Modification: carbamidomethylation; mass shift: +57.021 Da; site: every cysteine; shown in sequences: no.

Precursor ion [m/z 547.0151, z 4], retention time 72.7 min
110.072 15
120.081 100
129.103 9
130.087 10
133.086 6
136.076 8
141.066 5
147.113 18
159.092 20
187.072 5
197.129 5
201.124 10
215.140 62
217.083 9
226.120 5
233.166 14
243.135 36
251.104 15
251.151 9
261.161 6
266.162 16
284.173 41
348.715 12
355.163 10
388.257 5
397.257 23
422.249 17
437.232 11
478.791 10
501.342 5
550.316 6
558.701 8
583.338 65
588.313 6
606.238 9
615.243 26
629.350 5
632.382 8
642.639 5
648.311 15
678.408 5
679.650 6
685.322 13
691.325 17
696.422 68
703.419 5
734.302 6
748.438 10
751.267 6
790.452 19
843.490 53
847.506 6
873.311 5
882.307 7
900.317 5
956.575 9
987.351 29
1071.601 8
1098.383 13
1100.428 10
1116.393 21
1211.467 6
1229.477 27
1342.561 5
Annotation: 110.072 = immonium H, 120.081 = immonium F, 129.103 = y1-H2O, 130.087 = y1-NH3, 147.113 = y1, 159.092 = immonium W, 215.140 = a2, 217.083 = int TD, 233.166 = int LF-CO, 243.135 = b2, 251.151 = int LH, 261.161 = int LF, 266.162 = y2-H2O, 284.173 = y2, 348.715 = y5++, 397.257 = y3, 422.249 = y6++, 437.232 = int WLH, 478.791 = y7++, 550.316 = int LWLH, 583.338 = y4, 606.238 = b11-H2O++, 615.243 = b11++, 648.311 = y16+++, 691.325 = y17+++, 696.422 = y5, 843.490 = y6, 956.575 = y7, 1071.601 = y8, 1211.467 = b11-H2O, 1229.477 = b11, 1342.561 = b12
Proposed sequence: IENTDHDGMTDLFLWLHK
Confidence in the match: secure, 99%
Chemical formula: C98H145N25O30S
Monoisotopic mass: 2184.0310 Da
Precursor mass error: +0.1 ppm
Share of listed intensity explained: 73%
Backbone bonds with an ion: 10 of 17
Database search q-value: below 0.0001

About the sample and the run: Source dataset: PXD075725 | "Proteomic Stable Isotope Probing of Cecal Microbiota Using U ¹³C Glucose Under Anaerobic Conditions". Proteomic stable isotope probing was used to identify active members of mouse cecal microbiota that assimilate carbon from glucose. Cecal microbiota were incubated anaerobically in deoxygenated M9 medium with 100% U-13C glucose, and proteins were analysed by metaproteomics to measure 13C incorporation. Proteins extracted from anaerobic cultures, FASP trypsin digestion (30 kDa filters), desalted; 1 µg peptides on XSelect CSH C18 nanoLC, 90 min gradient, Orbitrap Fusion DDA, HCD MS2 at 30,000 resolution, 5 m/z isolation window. The sample: organism: mouse cecal microbiota; treatment: 100% U-13C glucose labelling; medium: deoxygenated M9 medium with 0.3 g/L sodium thioglycolate; setting: anaerobic incubation. Digestion: trypsin. Which instrument and fragmentation? Orbitrap Fusion Lumos and HCD.